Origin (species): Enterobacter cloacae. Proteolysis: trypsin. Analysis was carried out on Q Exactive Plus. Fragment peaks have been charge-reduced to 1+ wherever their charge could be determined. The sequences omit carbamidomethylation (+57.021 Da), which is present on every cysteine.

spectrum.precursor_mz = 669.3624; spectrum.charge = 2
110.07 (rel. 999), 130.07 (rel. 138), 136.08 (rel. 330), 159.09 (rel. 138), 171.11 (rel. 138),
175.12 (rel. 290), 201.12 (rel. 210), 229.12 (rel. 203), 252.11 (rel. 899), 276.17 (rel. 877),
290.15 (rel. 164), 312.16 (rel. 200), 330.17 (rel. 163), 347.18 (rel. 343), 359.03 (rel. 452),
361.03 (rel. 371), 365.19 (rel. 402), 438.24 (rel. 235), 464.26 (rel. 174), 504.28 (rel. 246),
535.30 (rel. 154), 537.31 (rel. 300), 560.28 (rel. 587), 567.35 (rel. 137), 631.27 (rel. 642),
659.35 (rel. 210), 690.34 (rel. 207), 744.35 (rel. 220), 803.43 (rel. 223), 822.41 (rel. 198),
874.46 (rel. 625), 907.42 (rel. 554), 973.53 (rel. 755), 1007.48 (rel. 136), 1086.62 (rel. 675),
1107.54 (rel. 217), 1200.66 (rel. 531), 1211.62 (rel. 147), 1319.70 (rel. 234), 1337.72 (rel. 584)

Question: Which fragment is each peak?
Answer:
m/z 175.12: y1
m/z 276.17: y2
m/z 504.28: y4
m/z 690.34: y6
m/z 803.43: y7
m/z 874.46: y8
m/z 973.53: y9
m/z 1086.62: y10
m/z 1200.66: y11
m/z 252.11: b2
m/z 365.19: b3
m/z 464.26: b4
m/z 535.30: b5
m/z 347.18: b3-H2O
m/z 1337.72: p
m/z 171.11: int(VA)
m/z 201.12: int(DI-CO)
m/z 229.12: int(DI)
m/z 312.16: int(IDT-H2O)
m/z 330.17: int(IDT)
m/z 110.07: immonium H

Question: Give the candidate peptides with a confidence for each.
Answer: HNIVAIADIDTR
Probability: 99%